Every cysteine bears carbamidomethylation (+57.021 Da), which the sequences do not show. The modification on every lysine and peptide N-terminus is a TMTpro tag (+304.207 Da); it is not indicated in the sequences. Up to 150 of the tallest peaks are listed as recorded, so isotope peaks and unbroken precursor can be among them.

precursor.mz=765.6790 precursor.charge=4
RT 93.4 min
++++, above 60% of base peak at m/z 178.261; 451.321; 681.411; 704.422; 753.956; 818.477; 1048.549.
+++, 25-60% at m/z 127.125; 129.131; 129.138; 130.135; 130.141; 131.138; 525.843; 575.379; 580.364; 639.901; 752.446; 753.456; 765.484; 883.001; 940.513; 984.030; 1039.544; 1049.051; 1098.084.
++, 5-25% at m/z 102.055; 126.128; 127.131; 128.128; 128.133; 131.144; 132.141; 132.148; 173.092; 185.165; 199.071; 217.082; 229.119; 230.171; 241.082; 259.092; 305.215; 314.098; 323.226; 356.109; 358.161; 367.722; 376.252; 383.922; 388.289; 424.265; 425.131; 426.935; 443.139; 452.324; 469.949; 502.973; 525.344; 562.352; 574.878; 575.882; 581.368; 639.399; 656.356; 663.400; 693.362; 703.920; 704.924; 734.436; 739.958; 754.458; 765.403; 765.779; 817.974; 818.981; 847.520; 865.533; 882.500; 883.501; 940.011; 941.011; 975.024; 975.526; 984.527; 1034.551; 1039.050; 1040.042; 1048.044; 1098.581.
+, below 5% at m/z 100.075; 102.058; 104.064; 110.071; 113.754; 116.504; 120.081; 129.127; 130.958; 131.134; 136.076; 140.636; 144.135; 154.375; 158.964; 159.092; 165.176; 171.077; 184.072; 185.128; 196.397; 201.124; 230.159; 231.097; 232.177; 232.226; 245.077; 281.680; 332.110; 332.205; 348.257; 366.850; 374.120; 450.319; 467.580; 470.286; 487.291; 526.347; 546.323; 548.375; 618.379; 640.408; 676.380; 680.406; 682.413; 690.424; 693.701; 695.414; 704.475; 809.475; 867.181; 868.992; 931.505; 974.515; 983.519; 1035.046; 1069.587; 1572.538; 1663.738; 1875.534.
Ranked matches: {"ALEKVEEVEEDSEVLATEK": "confident"}
Modified residues: only the fixed ones; Formula: C115[13C]21H226N24[15N]6O47; Theoretical neutral mass: 3058.6743 Da; Matched intensity: 79%; Bond coverage: 17 of 18; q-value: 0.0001; Source protein: A-kinase anchor protein 12 (Akap12, Q9WTQ5); Taxon: Mus musculus; Neutral mass: 3058.687 Da
Peaks accounted for: b13^2 = 1048.549 | b7^2 = 704.422 | b8^2 = 753.956 | y1 = 451.321 | b9^2 = 818.477 | y3 = 681.411 | y2 = 580.364 | b11^2 = 940.513 | b6^2 = 639.901 | b5^2 = 575.379 | y4 = 752.446 | b10^2 = 883.001 | reporter ion = 129.131 | b13^2 M+1 = 1049.051 | b13-H2O^2 = 1039.544 | reporter ion = 130.135 | reporter ion = 130.141 | b12^2 = 984.030 | reporter ion = 129.138 | y4 M+1 = 753.456 | b4^2 = 525.843 | reporter ion = 127.125 | reporter ion = 131.138 | b14^2 = 1098.084 | b9^2 M+1 = 818.981 | b11^2 M+1 = 941.011 | b12-H2O^2 = 975.024 | b7^2 M+1 = 704.924 | reporter ion = 127.131 | reporter ion = 131.144 | reporter ion = 132.141 | reporter ion = 128.128 | reporter ion = 132.148 | b8^2 M+1 = 754.458 | reporter ion = 126.128 | y5 = 865.533 | y4-H2O = 734.436 | y5-H2O = 847.520 | cleaved tag = 305.215 | b12-H2O^2 M+1 = 975.526 | E immonium = 102.055 | b13-H2O^2 M+1 = 1040.042 | y2-H2O = 562.352 | int. EDS-H2O = 314.098 | b5^2 M+1 = 575.882 | y2 M+1 = 581.368 | b14^2 M+1 = 1098.581 | int. VE = 229.119 | y4-H2O^2 = 367.722 | int. SE = 217.082 | int. EE = 259.092 | int. EE-H2O = 241.082 | int. EED-H2O = 356.109 | int. SE-H2O = 199.071 | int. VEE = 358.161 | b1 = 376.252 | y1 M+1 = 452.324 | b12^2 M+1 = 984.527 | b10^2 M+1 = 883.501 | y5-H2O^2 = 424.265 | reporter ion = 128.133 | int. AT = 173.092 | y3-H2O = 663.400 | b3 = 618.379 | int. TE = 231.097 | b11-H2O^2 = 931.505 | b4^2 M+1 = 526.347 | int. EDS = 332.110 | int. EED = 374.120 | int. LA = 185.128 | y3 M+1 = 682.413 | int. ED = 245.077 | a1 = 348.257 | b7-H2O^2 = 695.414 | b9-H2O^2 = 809.475 | b6^2 M+1 = 640.408 | int. VE-CO = 201.124 | y2-H2O^2 = 281.680 | y3-H2O^2 = 332.205 | reporter ion = 129.127 | reporter ion = 131.134

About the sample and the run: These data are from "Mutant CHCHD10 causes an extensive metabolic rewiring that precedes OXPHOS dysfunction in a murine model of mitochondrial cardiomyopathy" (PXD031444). The biological material was derived from Mus musculus. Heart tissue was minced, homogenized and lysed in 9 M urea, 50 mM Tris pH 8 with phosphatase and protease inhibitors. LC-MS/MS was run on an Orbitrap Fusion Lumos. Recorded for this sample: material: heart. Enzymatic digestion was performed using trypsin. These are HCD spectra acquired on Orbitrap Fusion Lumos.